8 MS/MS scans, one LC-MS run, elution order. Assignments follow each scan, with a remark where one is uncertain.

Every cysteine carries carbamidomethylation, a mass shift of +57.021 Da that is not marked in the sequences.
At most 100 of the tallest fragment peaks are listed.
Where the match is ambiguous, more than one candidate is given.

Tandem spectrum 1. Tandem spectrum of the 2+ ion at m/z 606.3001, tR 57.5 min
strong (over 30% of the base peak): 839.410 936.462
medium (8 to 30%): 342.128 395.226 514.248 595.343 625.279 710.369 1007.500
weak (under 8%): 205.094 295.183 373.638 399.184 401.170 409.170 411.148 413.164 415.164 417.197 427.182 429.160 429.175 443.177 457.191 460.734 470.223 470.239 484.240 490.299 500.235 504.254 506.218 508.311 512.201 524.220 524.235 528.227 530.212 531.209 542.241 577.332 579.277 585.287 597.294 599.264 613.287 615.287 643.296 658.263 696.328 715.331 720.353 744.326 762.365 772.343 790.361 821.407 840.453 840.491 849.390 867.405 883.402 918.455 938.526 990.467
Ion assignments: 395.226 is y3 | 508.311 is y4 | 595.343 is y5 | 710.369 is y6 | 839.410 is y7 | 936.462 is y8 | 1007.500 is y9 | 504.254 is y9^2 | 205.094 is b2 | 490.299 is y4-18 | 577.332 is y5-18 | 821.407 is y7-18 | 918.455 is y8-18 | 990.467 is y9-17 | 597.294 is prec-18^2 | 342.128 is internal-PED | 413.164 is internal-APED | 417.197 is internal-DSLT | 429.160 is internal-PEDS | 542.241 is internal-PEDSL
Call: GFAPEDSLTFK
Match confidence: 99%

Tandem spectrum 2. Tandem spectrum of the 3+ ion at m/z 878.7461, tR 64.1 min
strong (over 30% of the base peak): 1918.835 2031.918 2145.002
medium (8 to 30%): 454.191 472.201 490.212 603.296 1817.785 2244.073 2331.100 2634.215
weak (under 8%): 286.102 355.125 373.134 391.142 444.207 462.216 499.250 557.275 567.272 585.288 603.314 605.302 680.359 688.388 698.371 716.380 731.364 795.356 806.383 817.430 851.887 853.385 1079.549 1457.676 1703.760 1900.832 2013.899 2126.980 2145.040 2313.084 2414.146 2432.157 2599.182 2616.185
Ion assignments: 731.364 is y6 | 1079.549 is y9 | 1457.676 is y12 | 851.887 is y14^2 | 1817.785 is y15 | 1918.835 is y16 | 2031.918 is y17 | 2145.002 is y18 | 2244.073 is y19 | 2331.100 is y20 | 2432.157 is y21 | 391.142 is b4 | 490.212 is b5 | 603.296 is b6 | 716.380 is b7 | 817.430 is b8 | 1900.832 is y16-18 | 2013.899 is y17-18 | 2126.980 is y18-18 | 2313.084 is y20-18 | 2414.146 is y21-18 | 286.102 is b3-18 | 373.134 is b4-18 | 472.201 is b5-18 | 585.288 is b6-18 | 698.371 is b7-18 | 462.216 is a5 | 688.388 is a7 | 2634.215 is prec | 444.207 is internal-ITDN
Call: DSTSVIITDNMFCAGYKPDDTKR
Match confidence: 99%

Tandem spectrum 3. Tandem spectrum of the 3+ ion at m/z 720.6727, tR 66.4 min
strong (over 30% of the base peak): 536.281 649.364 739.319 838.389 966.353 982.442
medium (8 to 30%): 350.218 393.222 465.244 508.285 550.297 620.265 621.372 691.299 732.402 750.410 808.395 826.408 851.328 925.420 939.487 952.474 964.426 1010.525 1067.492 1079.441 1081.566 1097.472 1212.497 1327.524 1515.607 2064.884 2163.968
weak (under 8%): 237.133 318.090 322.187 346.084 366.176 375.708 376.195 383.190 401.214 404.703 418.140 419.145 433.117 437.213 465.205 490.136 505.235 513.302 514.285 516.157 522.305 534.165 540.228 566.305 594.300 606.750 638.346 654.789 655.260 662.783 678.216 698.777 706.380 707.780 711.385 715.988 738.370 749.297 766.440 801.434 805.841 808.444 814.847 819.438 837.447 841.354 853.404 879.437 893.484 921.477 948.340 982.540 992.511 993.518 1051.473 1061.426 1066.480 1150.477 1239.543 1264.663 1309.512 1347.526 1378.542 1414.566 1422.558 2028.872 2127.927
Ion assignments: 376.195 is y3 | 505.235 is y4 | 620.265 is y5 | 691.299 is y6 | 851.328 is y7 | 966.353 is y8 | 1079.441 is y9 | 540.228 is y9^2 | 1150.477 is y10 | 711.385 is b6 | 826.408 is b7 | 939.487 is b8 | 1010.525 is b9 | 1081.566 is b10 | 948.340 is y8-18 | 1061.426 is y9-18 | 594.300 is b5-18 | 808.395 is b7-18 | 404.703 is b7-18^2 | 921.477 is b8-18 | 992.511 is b9-18 | 982.540 is a9 | 383.190 is internal-PAVD | 993.518 is b9-18 M+1
Call: EWKPAVDLAAIDCADESNR
Match confidence: 99%

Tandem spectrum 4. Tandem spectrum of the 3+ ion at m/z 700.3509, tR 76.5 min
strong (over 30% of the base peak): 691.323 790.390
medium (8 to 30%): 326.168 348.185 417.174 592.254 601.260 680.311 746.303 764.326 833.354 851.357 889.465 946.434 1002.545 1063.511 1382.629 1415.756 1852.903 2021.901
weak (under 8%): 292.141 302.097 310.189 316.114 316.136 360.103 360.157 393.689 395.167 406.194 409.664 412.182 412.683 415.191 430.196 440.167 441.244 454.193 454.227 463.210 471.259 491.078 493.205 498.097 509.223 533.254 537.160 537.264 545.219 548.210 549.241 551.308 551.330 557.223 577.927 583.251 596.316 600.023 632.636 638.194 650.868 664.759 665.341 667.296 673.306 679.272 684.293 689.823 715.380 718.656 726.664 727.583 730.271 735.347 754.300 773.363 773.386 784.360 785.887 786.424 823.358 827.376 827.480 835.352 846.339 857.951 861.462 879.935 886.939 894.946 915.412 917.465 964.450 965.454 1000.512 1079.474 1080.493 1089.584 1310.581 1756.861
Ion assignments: 348.185 is y3 | 463.210 is y4 | 592.254 is y5 | 691.323 is y6 | 790.390 is y7 | 889.465 is y8 | 1002.545 is y9 | 1089.584 is y10 | 1852.903 is y16 | 673.306 is y6-18 | 773.363 is y7-17 | 1382.629 is y12-17 | 1079.474 is b9-18 | 326.168 is internal-PLD | 454.227 is internal-PLDQ | 601.260 is internal-PLDQM(ox) | 764.326 is internal-PLDQM(ox)Y
Call: FVPLDQM(ox)YSLVVVEDNSK
Match confidence: 99%

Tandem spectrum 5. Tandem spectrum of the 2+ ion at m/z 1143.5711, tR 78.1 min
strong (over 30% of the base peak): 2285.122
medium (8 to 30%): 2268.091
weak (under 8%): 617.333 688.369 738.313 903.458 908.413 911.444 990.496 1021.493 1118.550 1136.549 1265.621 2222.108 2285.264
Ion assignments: 617.333 is y6 | 688.369 is y7 | 903.458 is y9 | 990.496 is y10 | 1118.550 is y11 | 1265.621 is y12 | 738.313 is b7 | 908.413 is b9 | 1021.493 is b10
Call: M(ox)GVFTDAGLIFQSNTAGGTNIR
Match confidence: 90%

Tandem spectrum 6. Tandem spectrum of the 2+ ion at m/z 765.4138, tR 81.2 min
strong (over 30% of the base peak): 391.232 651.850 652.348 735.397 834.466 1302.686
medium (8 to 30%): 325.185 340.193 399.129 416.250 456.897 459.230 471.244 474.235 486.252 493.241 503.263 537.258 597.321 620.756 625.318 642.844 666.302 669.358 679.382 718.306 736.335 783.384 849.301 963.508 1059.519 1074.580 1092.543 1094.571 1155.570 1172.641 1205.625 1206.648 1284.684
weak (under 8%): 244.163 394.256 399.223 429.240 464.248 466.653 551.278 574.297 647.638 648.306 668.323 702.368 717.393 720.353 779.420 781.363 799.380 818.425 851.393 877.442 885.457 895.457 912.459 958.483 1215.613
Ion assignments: 244.163 is y2 | 391.232 is y3 | 735.397 is y7 | 834.466 is y8 | 963.508 is y9 | 1092.543 is y10 | 1205.625 is y11 | 1302.686 is y12 | 651.850 is y12^2 | 325.185 is b3 | 717.393 is y7-18 | 1284.684 is y12-18 | 642.844 is y12-18^2 | 471.244 is internal-IEEV | 625.318 is internal-PIEEVG
Call: NLPIEEVGSSLFPK
Match confidence: 99%

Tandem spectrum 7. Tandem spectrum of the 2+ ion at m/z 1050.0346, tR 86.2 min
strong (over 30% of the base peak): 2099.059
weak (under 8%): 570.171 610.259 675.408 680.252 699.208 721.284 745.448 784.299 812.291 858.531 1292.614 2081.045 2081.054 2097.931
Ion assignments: 745.448 is y7 | 858.531 is y8 | 610.259 is b6 | 2099.059 is prec
Call: YGGGFQSTQDTVLALEALTK
Match confidence: 60%

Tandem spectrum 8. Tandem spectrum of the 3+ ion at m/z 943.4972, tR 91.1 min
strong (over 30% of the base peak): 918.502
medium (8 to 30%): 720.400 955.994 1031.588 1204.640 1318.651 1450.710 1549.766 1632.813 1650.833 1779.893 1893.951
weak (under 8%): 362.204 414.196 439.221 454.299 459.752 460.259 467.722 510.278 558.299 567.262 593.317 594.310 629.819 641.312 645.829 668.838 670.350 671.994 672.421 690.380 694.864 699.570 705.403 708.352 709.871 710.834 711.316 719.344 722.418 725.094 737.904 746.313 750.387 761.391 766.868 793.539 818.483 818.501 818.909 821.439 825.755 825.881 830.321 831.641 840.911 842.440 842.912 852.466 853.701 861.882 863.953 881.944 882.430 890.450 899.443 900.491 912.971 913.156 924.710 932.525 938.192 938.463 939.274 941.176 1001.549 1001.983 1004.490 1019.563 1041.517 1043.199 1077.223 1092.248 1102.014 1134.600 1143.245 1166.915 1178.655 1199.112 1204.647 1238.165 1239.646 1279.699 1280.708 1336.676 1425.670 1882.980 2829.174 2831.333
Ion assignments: 720.400 is y6 | 821.439 is y7 | 918.502 is y8 | 459.752 is y8^2 | 1031.588 is y9 | 1178.655 is y10 | 1279.699 is y11 | 705.403 is b7 | 818.483 is b8 | 932.525 is b9 | 1019.563 is b10 | 510.278 is b10^2 | 1204.640 is b12 | 1450.710 is b14 | 1549.766 is b15 | 1650.833 is b16 | 899.443 is b17^2 | 955.994 is b18^2 | 900.491 is y8-18 | 1001.549 is b10-18 | 558.299 is b11-18^2 | 594.310 is b12-17^2 | 1318.651 is b13-17 | 766.868 is b15-17^2 | 1632.813 is b16-18 | 1779.893 is b17-18 | 890.450 is b17-18^2 | 1893.951 is b18-17 | 362.204 is internal-TFL | 454.299 is internal-LLLN | 1280.708 is y11 M+1
Call: NAHGVLLLNSNAMDVTFLPTPALTYR
Match confidence: 90%

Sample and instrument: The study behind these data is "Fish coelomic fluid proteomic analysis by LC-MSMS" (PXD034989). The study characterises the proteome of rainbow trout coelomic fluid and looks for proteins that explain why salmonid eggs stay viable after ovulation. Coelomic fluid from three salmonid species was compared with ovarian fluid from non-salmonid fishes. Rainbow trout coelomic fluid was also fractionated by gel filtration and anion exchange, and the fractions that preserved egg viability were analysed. Protease used: trypsin. The peptides were measured on timsTOF Pro.